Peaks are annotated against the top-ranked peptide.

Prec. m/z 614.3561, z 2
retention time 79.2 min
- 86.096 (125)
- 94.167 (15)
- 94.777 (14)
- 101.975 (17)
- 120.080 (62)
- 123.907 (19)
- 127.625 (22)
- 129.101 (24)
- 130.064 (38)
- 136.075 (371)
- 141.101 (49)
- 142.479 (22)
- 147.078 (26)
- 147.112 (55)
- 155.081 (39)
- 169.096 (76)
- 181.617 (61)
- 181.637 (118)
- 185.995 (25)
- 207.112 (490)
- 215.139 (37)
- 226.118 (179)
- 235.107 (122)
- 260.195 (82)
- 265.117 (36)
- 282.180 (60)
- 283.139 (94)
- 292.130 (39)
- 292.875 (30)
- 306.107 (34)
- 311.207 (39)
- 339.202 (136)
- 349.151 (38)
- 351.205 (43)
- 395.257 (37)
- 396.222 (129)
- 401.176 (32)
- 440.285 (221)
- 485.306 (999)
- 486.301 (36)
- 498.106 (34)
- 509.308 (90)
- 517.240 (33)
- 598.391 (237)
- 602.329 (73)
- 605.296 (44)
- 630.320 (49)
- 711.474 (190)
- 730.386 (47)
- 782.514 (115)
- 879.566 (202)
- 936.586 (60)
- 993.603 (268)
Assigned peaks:
ion	m/z
immonium L/I	86.096
y1-H2O	129.101
immonium Y	136.075
int. PA-CO	141.101
y1	147.112
int. GP	155.081
int. PA	169.096
a2	207.112
int. PQ	226.118
b2	235.107
y2	260.195
int. PAL	282.180
int. GGPA	283.139
b3	292.130
int. IPQ	339.202
b4	349.151
y8 2+	440.285
y4	485.306
b6	517.240
y5	598.391
a7	602.329
b7	630.320
y6	711.474
y7	782.514
y8	879.566
y9	936.586
y10	993.603
Proposed peptide: AYGGPALIPQIK
Probability correct: 0.99
Molecular formula: C58H94N14O15
Theoretical neutral mass: 1226.7023 Da
Cleavages seen: 9 of 11
Specificity: one end was not made by the enzyme
Residues the ladder does not order: A1-Y2, P9-Q10

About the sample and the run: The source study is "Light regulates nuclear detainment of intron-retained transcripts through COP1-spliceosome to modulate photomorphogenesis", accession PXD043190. The material is from Arabidopsis thaliana. Conditions of this sample: genotype: DCS2 overexpression (YFP tag); treatment: immunoprecipitation bait DCS2 (YFP tag). Protein digestion was performed with trypsin. Recorded with HCD fragmentation (instrument: Orbitrap Fusion).